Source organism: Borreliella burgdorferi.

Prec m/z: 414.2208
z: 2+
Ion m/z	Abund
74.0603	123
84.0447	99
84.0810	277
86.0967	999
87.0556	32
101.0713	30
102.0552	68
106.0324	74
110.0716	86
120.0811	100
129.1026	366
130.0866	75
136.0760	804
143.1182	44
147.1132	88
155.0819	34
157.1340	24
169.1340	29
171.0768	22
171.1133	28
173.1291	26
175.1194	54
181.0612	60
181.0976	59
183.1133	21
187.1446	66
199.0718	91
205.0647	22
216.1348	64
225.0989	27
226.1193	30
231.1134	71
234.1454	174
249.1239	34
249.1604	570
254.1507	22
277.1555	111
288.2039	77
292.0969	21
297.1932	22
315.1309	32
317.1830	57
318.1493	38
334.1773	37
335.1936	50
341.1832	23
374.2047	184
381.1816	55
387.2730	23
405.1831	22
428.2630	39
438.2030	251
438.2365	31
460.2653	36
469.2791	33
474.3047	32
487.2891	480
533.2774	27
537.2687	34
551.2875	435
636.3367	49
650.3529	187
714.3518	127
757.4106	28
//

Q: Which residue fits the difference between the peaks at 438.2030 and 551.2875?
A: The residue mass of leucine or isoleucine (L/I) is 113.0841, which matches the gap of 113.0845.

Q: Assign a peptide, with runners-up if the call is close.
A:
#1 LYLGM(ox)SK - 99%

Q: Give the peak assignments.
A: y1 147.1132, y2 234.1454, y3 381.1816, y4 438.2030, y5 551.2875, y6 714.3518, b2 277.1555, y1-H2O 129.1026, y1-NH3 130.0866, y2-H2O 216.1348, y3-CH4SO 317.1830, y4-CH4SO 374.2047, y5-CH4SO 487.2891, y5-H2O 533.2774, y6-CH4SO 650.3529, a2 249.1604, internal LG-CO 143.1182, internal LG 171.1133, internal GM(ox) 205.0647, internal GM(ox)S 292.0969, internal LGM(ox) 318.1493, internal YLG 334.1773, internal LGM(ox)S 405.1831, immonium K-NH3 84.0810, immonium L/I 86.0967, immonium Y 136.0760

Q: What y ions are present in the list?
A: y1, y2, y3, y4, y5 and y6.

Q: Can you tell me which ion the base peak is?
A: At m/z 86.0967: immonium L/I, corresponding to the immonium ion of leucine or isoleucine.

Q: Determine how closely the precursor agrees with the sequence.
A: Calculated m/z: 414.2202; error: +1.4 ppm.

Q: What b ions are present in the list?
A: b2.